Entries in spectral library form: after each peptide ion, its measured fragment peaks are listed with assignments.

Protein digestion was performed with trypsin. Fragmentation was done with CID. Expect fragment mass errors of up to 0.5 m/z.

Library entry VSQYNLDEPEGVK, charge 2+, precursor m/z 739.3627
723.03 ; intensité 1.00
722.10 ; intensité 0.86
731.75 ; intensité 0.77
730.28 ; intensité 0.65 <precursor-H2O++>
773.08 ; intensité 0.60 <y7>
708.55 ; intensité 0.59
529.04 ; intensité 0.55 <y5>
280.93 ; intensité 0.51
731.00 ; intensité 0.49
502.92 ; intensité 0.46
646.23 ; intensité 0.43 <y11++>
691.96 ; intensité 0.43
704.99 ; intensité 0.43 <b6>
700.71 ; intensité 0.42
658.18 ; intensité 0.38 <y6>
721.16 ; intensité 0.37
687.13 ; intensité 0.36 <b6-H2O>
774.14 ; intensité 0.36 <y7 13C>
637.35 ; intensité 0.35
699.82 ; intensité 0.33
713.99 ; intensité 0.33
626.41 ; intensité 0.31
919.11 ; intensité 0.30
647.09 ; intensité 0.30
688.30 ; intensité 0.29
691.05 ; intensité 0.29
887.11 ; intensité 0.28
659.15 ; intensité 0.28
690.04 ; intensité 0.28
713.19 ; intensité 0.27
1000.16 ; intensité 0.26 <y9>
530.02 ; intensité 0.26
724.16 ; intensité 0.25
689.18 ; intensité 0.25
717.14 ; intensité 0.25
1163.19 ; intensité 0.24 <y10>
428.90 ; intensité 0.24
703.42 ; intensité 0.24
1164.25 ; intensité 0.23
1001.31 ; intensité 0.23
707.32 ; intensité 0.23
704.23 ; intensité 0.21
661.20 ; intensité 0.21
619.18 ; intensité 0.20
886.08 ; intensité 0.20 <y8>
677.01 ; intensité 0.20
651.35 ; intensité 0.19
949.10 ; intensité 0.19 <b8>
775.11 ; intensité 0.19
660.27 ; intensité 0.19
694.73 ; intensité 0.19
821.30 ; intensité 0.18
674.94 ; intensité 0.18
617.20 ; intensité 0.18
711.05 ; intensité 0.18
695.78 ; intensité 0.17
820.14 ; intensité 0.17 <b7>
826.10 ; intensité 0.17
517.95 ; intensité 0.16
678.17 ; intensité 0.16
950.20 ; intensité 0.15
701.84 ; intensité 0.15
716.16 ; intensité 0.15
685.74 ; intensité 0.15
Match confidence: 99%